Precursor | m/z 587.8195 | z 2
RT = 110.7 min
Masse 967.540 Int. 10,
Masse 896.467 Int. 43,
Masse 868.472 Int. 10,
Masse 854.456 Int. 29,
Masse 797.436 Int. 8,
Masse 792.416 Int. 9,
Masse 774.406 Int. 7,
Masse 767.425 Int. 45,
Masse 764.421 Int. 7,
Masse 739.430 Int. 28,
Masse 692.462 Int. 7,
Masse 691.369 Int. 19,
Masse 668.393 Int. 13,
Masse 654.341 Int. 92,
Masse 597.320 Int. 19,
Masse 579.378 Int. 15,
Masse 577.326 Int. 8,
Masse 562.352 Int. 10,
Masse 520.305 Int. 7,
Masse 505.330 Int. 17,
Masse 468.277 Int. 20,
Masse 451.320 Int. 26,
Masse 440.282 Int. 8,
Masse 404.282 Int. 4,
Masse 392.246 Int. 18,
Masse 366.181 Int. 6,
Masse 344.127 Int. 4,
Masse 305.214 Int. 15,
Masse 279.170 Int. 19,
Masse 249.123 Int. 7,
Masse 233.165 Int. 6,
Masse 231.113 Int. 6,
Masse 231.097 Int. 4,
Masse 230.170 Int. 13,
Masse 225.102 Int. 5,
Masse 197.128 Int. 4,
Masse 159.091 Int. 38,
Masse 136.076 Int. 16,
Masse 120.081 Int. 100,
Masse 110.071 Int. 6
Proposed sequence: [TMTpro]-YEGIEFI (probable, 95%)
Modified residues: a TMTpro tag on the N-terminus
Calculated mass: 1173.6242 Da
Bonds covered: 5 of 6
Source protein: Soluble calcium-activated nucleotidase 1 (Cant1, Q8VCF1)
Residues: 397-403
Organism: Mus musculus
Order not shown by the fragments: F6-I7
Marked peaks: 120.081 -> F immonium; 136.076 -> Y immonium; 279.170 -> y2; 305.214 -> tag ion; 440.282 -> a1; 468.277 -> b1; 597.320 -> b2; 654.341 -> b3; 739.430 -> a4; 767.425 -> b4; 868.472 -> a5; 896.467 -> b5

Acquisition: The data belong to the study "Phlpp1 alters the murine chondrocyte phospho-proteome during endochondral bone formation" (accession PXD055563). Species of origin: Mus musculus. Experimental condition: material: chondrocytes; extract: total protein (unenriched); fraction: 09. Proteins were cut into peptides with trypsin. Spectra were acquired on Orbitrap Fusion Lumos.